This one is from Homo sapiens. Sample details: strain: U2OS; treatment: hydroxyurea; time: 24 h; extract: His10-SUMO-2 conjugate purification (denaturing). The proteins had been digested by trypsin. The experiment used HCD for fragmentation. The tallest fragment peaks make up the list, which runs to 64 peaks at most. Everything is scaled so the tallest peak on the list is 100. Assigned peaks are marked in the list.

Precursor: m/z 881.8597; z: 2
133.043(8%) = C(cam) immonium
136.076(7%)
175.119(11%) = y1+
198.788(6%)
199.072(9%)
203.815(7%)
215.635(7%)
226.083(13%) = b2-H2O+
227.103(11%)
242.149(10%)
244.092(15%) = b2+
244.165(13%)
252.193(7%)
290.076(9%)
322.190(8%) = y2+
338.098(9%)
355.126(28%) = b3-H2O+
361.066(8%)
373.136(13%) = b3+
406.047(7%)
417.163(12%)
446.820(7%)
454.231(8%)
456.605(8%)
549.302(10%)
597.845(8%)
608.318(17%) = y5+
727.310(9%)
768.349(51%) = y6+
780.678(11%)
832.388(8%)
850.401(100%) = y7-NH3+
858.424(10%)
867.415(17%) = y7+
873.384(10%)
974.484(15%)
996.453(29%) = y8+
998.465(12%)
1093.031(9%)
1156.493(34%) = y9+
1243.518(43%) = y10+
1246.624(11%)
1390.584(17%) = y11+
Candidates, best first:
- ENEFSC[+57.0215]EVC[+57.0215]GQTFR - 0.99
PTMs: carbamidomethylation on C6 and carbamidomethylation on C9
Elemental formula: C72H107N21O27S2
Theoretical neutral mass: 1761.7087 Da
Bond coverage: 10 of 13
Species: Homo sapiens
Neutral mass: 1761.705 Da